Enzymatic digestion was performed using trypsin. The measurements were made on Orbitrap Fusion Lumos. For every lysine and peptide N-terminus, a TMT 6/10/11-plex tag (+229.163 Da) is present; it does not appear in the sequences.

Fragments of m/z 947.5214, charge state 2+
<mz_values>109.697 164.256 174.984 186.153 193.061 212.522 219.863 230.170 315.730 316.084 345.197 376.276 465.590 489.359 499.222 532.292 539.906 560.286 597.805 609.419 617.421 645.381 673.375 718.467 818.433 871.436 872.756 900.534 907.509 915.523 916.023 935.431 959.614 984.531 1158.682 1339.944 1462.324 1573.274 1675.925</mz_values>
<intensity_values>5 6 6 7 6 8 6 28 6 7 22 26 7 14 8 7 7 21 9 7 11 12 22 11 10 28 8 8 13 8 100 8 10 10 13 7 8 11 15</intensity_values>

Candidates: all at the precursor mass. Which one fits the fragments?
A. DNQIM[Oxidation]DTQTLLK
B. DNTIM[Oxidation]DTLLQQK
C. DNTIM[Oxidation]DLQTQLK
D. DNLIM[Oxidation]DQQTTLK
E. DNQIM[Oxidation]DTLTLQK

The peptide is DNTIM[Oxidation]DLQTQLK (C). Matched b and y ions: 3 for A, 6 for B, 9 for C, 3 for D and 4 for E.

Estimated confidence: 99%
Peak labels:
b6-CH4SO: 871.44
cleaved tag: 230.17
y1: 376.28
b4: 673.38
b1: 345.20
b3: 560.29
y2: 489.36
a4: 645.38
y3: 617.42
y4: 718.47
y6: 959.61
prec-CH4SO^2: 915.52
b6: 935.43
a3: 532.29